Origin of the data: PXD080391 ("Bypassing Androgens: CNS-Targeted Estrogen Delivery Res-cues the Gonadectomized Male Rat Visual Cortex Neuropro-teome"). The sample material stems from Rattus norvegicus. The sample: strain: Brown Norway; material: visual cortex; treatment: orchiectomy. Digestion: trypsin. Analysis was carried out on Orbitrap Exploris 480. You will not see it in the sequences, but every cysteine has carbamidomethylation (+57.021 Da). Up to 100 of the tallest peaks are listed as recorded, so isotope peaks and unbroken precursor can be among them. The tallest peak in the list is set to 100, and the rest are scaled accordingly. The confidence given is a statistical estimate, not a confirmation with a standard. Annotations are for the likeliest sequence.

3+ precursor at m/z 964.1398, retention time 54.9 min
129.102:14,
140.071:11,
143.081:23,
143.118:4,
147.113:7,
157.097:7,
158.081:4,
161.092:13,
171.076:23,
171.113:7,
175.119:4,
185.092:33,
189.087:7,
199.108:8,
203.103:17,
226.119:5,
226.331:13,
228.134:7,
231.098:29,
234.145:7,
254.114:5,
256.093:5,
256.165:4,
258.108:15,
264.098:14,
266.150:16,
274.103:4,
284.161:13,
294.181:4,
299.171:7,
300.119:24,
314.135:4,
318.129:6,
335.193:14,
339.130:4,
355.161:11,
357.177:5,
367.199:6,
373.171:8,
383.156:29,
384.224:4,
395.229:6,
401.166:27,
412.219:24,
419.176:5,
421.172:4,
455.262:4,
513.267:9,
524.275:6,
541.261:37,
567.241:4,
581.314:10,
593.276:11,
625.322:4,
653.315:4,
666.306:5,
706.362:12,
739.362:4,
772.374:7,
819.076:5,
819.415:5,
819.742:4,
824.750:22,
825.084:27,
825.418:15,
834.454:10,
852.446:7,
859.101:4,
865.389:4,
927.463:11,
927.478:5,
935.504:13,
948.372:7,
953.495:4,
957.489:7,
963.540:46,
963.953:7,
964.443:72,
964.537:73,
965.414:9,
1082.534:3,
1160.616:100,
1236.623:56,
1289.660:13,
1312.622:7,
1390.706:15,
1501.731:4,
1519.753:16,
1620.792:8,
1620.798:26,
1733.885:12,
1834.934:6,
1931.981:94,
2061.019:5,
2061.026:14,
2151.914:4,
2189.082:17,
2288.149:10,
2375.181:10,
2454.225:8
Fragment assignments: 147.113 [y1], 234.145 [y2], 335.193 [y3], 593.276 [y5], 706.362 [y6], 834.454 [y7], 935.504 [y8], 1160.616 [y10], 1289.660 [y11], 1390.706 [y12], 1519.753 [y13], 1620.798 [y14], 1733.885 [y15], 1834.934 [y16], 1931.981 [y17], 2061.026 [y18], 2189.082 [y19], 2288.149 [y20], 2375.181 [y21], 1236.623 [y22^2+], 231.098 [b2], 318.129 [b3], 419.176 [b4], 129.102 [y1-H2O], 1501.731 [y13-H2O], 957.489 [y17-H2O^2+], 2454.225 [y22-H2O], 300.119 [b3-H2O], 401.166 [b4-H2O], 203.103 [a2], 157.097 [internal PS-CO], 161.092 [internal TS-CO], 171.076 [internal TS-H2O], 171.113 [internal TP-CO], 185.092 [internal PS], 189.087 [internal TS], 199.108 [internal TP], 226.119 [internal PQ], 228.134 [internal VQ], 258.108 [internal QE], 266.150 [internal PSV-H2O], 284.161 [internal PSV], 355.161 [internal QEP], 357.177 [internal VQE], 373.171 [internal STPS], 412.219 [internal PSVQ], 455.262 [internal PQTK], 541.261 [internal PSVQE]
Peptide: ETSTPSVQEPTLTETEPQTKLEETSK, confident, 99%
Molecular formula: C121H200N30O51 | Theoretical neutral mass: 2889.3979 Da | Mass error: -0.1 ppm | Matched intensity: 60% | Backbone bonds with an ion: 22 of 25 | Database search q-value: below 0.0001 | From protein: Microtubule-associated protein 2 (Map2, P15146) | Protein positions: 422-447 | Species: Rattus norvegicus | Order not fixed by the main ion series: E1-T2, P17-Q18